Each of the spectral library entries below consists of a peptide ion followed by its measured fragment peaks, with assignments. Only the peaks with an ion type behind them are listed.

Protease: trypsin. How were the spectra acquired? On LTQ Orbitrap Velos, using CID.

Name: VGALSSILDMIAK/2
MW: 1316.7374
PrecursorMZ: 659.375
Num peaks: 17
228.134 111 b3
313.222 308 y3-H2O
341.217 221 b4
410.239 206 b5-H2O
428.248 156 b5
462.275 272 y4
497.267 146 b6-H2O
610.354 319 b7-H2O
628.367 251 b7
690.384 886 y6
723.443 142 b8-H2O
741.452 183 b8
803.470 393 y7
890.500 678 y8
977.533 999 y9
1090.621 161 y10
1100.603 165 b11
Assignment confidence: 99%

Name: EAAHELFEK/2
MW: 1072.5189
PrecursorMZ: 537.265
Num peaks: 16
258.144 20 y2-H2O
276.152 21 y2
391.171 54 b4-H2O
401.707 76 y6++
409.182 12 b4
423.223 43 y3
437.225 67 y7++
472.744 29 y8++
528.260 999 parent-H2O++
633.297 36 b6-H2O
665.348 80 y5
780.364 32 b7-H2O
802.406 24 y6
873.447 11 y7
909.408 58 b8-H2O
927.418 26 b8
Assignment confidence: 99%

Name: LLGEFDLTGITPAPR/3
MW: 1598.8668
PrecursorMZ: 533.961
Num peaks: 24
175.119 17 y1
199.180 115 a2
220.634 166 y4++
227.175 133 b2
271.157 207 y5++
272.175 38 y2
343.207 35 y3
347.204 39 y7-H2O++
356.211 23 y7++
406.733 43 y8++
413.237 36 b4
440.260 999 y4
541.308 81 y5
585.313 20 y11-H2O++
654.392 25 y6
675.331 16 b6
678.349 358 y13-H2O++
687.352 74 y13++
711.414 42 y7
788.414 38 b7
889.462 45 b8
946.485 159 b9
1059.573 96 b10
1160.621 36 b11
Assignment confidence: 99%

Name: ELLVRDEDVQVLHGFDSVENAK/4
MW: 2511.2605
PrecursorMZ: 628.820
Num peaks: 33
324.170 111 y6++
338.207 136 b3-H2O
419.225 69 b7-H2O++
437.274 304 b4-H2O
461.234 584 y4
476.738 95 b8-H2O++
481.911 164 y13+++
514.933 132 y14+++
526.273 588 b9-H2O++
552.256 98 y10++
560.305 128 y5
590.300 129 b10-H2O++
599.798 114 y11-H2O++
600.296 122 y11-H2O++ iso1
608.799 446 y11++
639.837 216 b11-H2O++
647.334 172 y6
649.332 104 y12-H2O++
658.333 391 y12++
686.666 519 y18+++
696.878 90 b12-NH3++
713.359 336 y13-H2O++
719.687 217 y19+++
722.362 999 y13++
757.384 260 y20+++
762.362 96 y7
771.892 133 y14++
820.402 76 y15-H2O++
829.408 187 y15++
924.469 135 b16-H2O++
952.470 461 b8-H2O
967.984 109 b17-H2O++
1051.543 89 b9-H2O
Assignment confidence: 99%